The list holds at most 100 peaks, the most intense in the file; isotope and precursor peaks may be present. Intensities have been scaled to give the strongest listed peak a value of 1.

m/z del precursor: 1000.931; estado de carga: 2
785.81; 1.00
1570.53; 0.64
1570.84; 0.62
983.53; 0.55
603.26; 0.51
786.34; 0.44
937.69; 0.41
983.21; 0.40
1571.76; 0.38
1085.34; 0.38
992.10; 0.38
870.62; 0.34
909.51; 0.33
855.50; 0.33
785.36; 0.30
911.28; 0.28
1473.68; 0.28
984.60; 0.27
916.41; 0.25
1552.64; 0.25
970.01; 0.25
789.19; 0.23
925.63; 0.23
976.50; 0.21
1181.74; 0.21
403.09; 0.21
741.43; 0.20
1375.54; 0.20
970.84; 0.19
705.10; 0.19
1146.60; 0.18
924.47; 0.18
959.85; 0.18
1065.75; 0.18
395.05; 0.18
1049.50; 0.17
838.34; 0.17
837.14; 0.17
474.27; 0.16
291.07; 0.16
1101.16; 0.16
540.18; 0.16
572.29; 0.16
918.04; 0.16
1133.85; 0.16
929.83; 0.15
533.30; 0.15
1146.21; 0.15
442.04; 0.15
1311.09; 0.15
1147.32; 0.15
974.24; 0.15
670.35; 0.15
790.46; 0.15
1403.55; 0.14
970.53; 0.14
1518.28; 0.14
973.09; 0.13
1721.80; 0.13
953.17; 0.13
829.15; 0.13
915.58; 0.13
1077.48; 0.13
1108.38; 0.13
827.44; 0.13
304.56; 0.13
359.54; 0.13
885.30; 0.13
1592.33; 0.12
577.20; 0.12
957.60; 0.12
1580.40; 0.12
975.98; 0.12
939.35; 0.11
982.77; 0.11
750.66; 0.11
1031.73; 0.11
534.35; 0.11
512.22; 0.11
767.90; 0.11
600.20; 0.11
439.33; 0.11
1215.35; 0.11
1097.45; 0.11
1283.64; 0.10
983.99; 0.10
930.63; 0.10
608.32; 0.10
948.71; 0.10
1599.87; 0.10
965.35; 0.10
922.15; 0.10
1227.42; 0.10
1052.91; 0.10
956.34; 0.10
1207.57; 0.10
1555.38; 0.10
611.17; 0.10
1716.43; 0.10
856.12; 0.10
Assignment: AAGGSSPPTEDDPTDEAVER [firm, 99%]
Modified residues: none | Molecular formula: C80H125N23O37 | Calculated mass: 1999.8607 Da | Share of listed intensity explained: 26% | Taxon: Prymnesium parvum | Precursor neutral mass: 1999.847 Da
Interpreted peaks: 474.27 (y4), 603.26 (y5), 916.41 (y8), 1146.60 (y10), 1473.68 (y13), 1570.53 (y14), 785.81 (y14++), 929.83 (y18++), 965.35 (y19++), 855.50 (b10), 970.53 (b11), 1085.34 (b12), 1283.64 (b14), 1552.64 (y14-H2O), 403.09 (y3 or a6), 992.10 (p-H2O++)

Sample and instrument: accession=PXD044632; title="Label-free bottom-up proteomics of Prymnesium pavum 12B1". The material is from Prymnesium parvum. Sample conditions: strain: 12B1; material: lyophilized cell pellet; extract: tryptic peptides (urea/SDS lysate). The proteins had been digested by trypsin. Fragmentation: CID; instrument: Orbitrap Fusion. Fragment m/z values are accurate only to about 0.5.